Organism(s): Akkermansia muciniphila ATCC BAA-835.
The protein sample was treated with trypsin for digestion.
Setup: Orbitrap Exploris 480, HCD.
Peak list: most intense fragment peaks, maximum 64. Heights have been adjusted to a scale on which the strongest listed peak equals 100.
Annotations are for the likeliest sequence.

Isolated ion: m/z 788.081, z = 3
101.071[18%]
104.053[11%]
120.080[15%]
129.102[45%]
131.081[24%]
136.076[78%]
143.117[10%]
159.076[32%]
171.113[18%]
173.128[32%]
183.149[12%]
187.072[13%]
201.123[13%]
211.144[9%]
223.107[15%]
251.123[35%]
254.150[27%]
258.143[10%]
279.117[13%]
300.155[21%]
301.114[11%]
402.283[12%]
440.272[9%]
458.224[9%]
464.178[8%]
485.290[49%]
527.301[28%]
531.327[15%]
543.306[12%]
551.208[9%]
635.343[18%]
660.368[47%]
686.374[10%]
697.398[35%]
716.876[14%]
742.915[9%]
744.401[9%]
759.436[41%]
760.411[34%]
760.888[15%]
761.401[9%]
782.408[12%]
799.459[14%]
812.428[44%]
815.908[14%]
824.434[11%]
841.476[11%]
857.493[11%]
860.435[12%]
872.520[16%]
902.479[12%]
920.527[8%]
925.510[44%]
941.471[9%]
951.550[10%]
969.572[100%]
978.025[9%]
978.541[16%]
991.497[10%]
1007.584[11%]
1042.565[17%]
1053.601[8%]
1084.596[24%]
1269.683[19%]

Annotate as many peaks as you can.
- y5, 527.30
- y7 +GI, 697.40
- y8 +D, 812.43
- y9 +L, 925.51
- y10 +K, 1053.60
- y13 2+ +GNF, 686.37
- y14 2+ +L, 742.92
- y15 2+ +L, 799.46
- y17 2+ +NK, 920.53
- y19 2+ +ED, 1042.57
- y20 3+ +F, 744.40
- b2 +MF, 279.12
- b8, 991.50
- a2, 251.12
- parent-NH3 3+, 782.41
- int(GIS), 258.14
- immonium M, 104.05
- immonium F, 120.08

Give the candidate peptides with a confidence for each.
MFEDNKLLGNFKLDGISPAPR (confidence 0.99)